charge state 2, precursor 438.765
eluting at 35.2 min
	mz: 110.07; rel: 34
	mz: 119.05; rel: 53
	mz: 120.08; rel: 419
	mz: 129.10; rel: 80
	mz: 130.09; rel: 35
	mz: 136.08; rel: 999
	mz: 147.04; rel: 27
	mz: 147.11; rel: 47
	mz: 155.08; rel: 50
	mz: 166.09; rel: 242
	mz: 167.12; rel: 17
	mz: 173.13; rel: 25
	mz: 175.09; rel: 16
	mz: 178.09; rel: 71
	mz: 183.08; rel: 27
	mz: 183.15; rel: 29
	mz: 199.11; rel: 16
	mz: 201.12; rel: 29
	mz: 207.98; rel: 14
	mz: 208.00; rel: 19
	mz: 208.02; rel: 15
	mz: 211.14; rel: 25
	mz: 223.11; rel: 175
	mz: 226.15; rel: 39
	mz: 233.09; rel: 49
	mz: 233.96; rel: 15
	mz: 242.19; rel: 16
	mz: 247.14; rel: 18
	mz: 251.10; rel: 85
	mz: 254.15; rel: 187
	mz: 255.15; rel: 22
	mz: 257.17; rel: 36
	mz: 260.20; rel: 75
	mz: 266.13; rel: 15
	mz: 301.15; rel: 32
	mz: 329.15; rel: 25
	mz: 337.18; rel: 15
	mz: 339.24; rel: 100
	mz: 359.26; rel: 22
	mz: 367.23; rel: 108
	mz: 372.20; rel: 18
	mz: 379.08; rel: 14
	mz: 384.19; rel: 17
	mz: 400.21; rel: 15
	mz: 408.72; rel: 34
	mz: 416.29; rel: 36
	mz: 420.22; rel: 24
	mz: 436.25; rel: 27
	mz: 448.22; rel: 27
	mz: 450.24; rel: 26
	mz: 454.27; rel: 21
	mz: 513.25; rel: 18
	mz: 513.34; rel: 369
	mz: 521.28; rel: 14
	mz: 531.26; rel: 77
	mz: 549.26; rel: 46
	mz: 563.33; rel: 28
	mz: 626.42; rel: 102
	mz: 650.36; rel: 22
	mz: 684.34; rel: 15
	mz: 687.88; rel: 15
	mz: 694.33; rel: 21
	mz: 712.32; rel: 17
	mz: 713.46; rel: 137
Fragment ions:
  147.11 y1 +K
  260.20 y2 +I
  359.26 y3 +V
  416.29 y4 +G
  513.34 y5 +P
  257.17 y5^2
  626.42 y6 +L
  713.46 y7 +S
  251.10 b2 +YS
  129.10 y1-H2O
  130.09 y1-NH3
  242.19 y2-H2O
  233.09 b2-H2O
  223.11 a2
  155.08 internal PG
  173.13 internal SL-CO
  183.15 internal LP-CO
  201.12 internal SL
  211.14 internal LP
  254.15 internal PGV
  367.23 internal LPGV
  136.08 immonium Y
ID: YSLPGVIK
Confidence: confident, 99%
PTMs: none
Molecular formula: C42H69N9O11
Calculated monoisotopic mass: 875.5117 Da
Explained intensity: 61%
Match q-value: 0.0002
Precursor neutral mass: 875.515 Da

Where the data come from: Protease used: trypsin. Spectra were recorded on Q Exactive using HCD fragmentation.